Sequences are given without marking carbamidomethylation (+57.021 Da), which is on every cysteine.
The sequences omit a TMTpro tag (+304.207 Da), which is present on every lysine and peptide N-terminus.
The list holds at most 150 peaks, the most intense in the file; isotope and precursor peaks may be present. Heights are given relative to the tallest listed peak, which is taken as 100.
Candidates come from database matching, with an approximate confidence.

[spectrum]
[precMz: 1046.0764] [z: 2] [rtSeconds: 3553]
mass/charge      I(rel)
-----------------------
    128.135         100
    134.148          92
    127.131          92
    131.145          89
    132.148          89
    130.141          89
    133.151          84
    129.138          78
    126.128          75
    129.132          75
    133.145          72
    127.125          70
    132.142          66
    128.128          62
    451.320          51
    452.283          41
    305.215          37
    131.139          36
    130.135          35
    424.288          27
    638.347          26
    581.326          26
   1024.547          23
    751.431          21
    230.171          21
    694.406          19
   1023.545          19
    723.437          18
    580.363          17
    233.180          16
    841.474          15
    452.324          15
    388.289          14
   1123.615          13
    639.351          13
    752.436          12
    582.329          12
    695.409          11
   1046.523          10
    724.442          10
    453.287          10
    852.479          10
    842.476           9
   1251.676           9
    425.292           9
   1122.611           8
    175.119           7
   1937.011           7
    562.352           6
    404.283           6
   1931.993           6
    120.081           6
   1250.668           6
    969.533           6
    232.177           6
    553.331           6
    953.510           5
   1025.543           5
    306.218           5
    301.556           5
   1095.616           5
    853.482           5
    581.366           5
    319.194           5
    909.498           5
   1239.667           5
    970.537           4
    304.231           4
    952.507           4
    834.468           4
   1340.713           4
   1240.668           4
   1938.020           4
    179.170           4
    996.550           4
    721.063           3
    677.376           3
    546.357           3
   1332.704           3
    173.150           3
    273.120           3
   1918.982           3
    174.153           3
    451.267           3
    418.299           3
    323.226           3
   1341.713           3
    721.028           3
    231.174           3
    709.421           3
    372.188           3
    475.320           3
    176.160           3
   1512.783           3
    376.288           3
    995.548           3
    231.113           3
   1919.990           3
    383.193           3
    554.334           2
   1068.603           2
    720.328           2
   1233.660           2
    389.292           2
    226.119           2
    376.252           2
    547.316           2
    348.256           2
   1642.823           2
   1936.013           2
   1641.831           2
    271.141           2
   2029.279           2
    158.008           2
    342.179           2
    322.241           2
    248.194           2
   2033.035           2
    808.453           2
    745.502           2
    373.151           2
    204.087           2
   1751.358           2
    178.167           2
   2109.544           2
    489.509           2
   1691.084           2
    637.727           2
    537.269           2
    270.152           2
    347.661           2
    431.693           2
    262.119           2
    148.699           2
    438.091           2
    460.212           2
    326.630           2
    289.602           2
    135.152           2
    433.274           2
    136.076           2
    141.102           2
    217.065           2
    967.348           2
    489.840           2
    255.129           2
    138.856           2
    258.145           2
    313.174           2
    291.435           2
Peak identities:
451.32: y1 +K
580.36: y2 +E
694.41: y3 +N
841.47: y4 +F
969.53: y5 +Q
1068.60: y6 +V
1239.67: y8 +GN
1340.71: y9 +T
452.28: b1 +F
581.33: b2 +E
638.35: b3 +G
751.43: b4 +L
852.48: b5 +T
909.50: b6 +G
1023.55: b7 +N
1122.61: b8 +V
1250.67: b9 +Q
562.35: y2-H2O
677.38: y3-NH3
952.51: y5-NH3
834.47: b5-H2O
424.29: a1
553.33: a2
723.44: a4
995.55: a7
262.12: int(FN)
271.14: int(GNV)
273.12: int(TGN)
342.18: int(NVQ)
372.19: int(TGNV)
120.08: imm F
305.22: tag ion
126.13: reporter ion
127.13: reporter ion
127.13: reporter ion
128.13: reporter ion
128.14: reporter ion
129.13: reporter ion
129.14: reporter ion
130.14: reporter ion
130.14: reporter ion
131.14: reporter ion
131.15: reporter ion
132.14: reporter ion
132.15: reporter ion
133.15: reporter ion
133.15: reporter ion
134.15: reporter ion
135.15: reporter ion
306.22: tag ion+i
425.29: a1+i
452.32: y1+i
453.29: b1+i
554.33: a2+i
581.37: y2+i
582.33: b2+i
639.35: b3+i
695.41: y3+i
724.44: a4+i
752.44: b4+i
842.48: y4+i
853.48: b5+i
970.54: y5+i
1024.55: b7+i
1025.54: b7+2i
1240.67: y8+i
1251.68: b9+i
1341.71: y9+i
Assignment: FEGLTGNVQFNEK
Match probability: 99%
Mods: only the fixed ones
Elemental formula: C82[13C]14H149N19[15N]4O28
Monoisotopic mass: 2090.1293 Da
Matched intensity: 86%
Backbone bonds with an ion: 12 of 12
Protein match: Glutamate receptor 1 (Gria1, P19490)
Position in protein: 346-358
Protein's organism: Rattus norvegicus

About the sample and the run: The specimen is from Rattus norvegicus. Experimental condition: material: whole brain. Enzymatic digestion was performed using trypsin. For these measurements the instrument was Orbitrap Fusion and fragmentation was done by HCD.